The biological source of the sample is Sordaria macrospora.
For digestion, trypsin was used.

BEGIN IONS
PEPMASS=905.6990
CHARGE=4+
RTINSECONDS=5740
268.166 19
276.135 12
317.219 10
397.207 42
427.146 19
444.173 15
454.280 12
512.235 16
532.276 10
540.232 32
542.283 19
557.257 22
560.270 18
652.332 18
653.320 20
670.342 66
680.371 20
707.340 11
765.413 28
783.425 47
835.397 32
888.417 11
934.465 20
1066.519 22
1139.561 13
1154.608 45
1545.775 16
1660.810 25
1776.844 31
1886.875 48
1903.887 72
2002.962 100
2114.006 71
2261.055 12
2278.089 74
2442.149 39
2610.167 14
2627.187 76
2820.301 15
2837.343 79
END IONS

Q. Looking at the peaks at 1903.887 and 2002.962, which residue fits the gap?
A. The interval measures 99.075 and matches valine (V), residue mass 99.068.

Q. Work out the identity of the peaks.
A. 317.22: y(3) +IGK, 454.28: y(4) +H, 680.37: y(6) +PE, 1154.61: y(10), 1545.78: y(13) +YLD, 1660.81: y(14) +D, 888.42: y(15)²⁺ +D, 1903.89: y(16) +Q, 2002.96: y(17) +V, 2278.09: y(19) +FQ, 2837.34: y(24), 444.17: b(4), 557.26: b(5) +I, 670.34: b(6) +L, 783.43: b(7) +I, 1886.88: y(16)-NH3, 2114.01: y(18)-NH3, 2261.06: y(19)-NH3, 427.15: b(4)-NH3, 540.23: b(5)-NH3, 652.33: b(6)-H2O, 653.32: b(6)-NH3, 765.41: b(7)-H2O, 268.17: internal PLG, 276.14: internal FQ, 397.21: internal PLGE, 560.27: internal PLGEY, 707.34: internal PLGEYF

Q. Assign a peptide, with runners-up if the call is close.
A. QAEDILIPLGEYFQVQDDYLDNFGRPEHIGK, very strong

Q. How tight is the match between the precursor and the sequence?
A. Against the calculated m/z of 905.6980, the error is +1.1 ppm.